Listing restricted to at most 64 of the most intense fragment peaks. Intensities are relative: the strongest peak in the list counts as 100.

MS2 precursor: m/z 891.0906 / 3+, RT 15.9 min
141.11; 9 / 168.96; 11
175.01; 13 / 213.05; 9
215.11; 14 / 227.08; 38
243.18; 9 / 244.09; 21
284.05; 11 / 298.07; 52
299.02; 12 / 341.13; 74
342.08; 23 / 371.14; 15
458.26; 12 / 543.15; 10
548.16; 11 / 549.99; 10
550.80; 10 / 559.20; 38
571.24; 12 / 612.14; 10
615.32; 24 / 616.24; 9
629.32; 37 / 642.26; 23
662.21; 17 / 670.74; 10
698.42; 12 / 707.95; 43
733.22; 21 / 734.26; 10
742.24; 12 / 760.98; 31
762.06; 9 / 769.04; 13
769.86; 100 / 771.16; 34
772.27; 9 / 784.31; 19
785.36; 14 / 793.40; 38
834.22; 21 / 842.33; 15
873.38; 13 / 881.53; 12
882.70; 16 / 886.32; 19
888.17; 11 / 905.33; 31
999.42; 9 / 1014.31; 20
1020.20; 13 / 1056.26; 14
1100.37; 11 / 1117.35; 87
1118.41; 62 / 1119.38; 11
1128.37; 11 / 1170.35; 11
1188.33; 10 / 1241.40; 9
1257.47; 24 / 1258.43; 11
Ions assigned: 175.01 [y1], 371.14 [b3], 458.26 [b4], 548.16 [y5], 559.20 [y11++], 571.24 [b5], 629.32 [b11++], 642.26 [b6], 662.21 [y6], 707.95 [y14++], 733.22 [y7], 734.26 [y7 iso1], 742.24 [b13++], 771.16 [b7], 834.22 [y8], 886.32 [b8], 905.33 [y9], 1014.31 [b9], 1020.20 [y10], 1117.35 [y11], 1118.41 [y11 iso1], 1128.37 [b10], 1188.33 [y12], 1257.47 [b11], 1258.43 [b11 iso1]
Putative peptide: RLTSLAEDQNEPEAPDATANNTSAR
Match probability: 99%
Modifications: none; Molecular formula: C107H175N35O45; Mass error: +0.7 ppm; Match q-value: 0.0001; From protein: RE52507p (Incenp, Q8IGP7); Residues: 97-121; Taxon: Drosophila melanogaster; Order not shown by the fragments: R1-T3, P12-E13, N21-A24

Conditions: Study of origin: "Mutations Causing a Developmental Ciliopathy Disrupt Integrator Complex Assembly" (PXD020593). The study covers Drosophila melanogaster and Homo sapiens. The sample: strain: S2. Digestion protease: trypsin. The peptides were measured on Orbitrap Fusion. Fragment masses are of low resolution, good to about 0.5 m/z.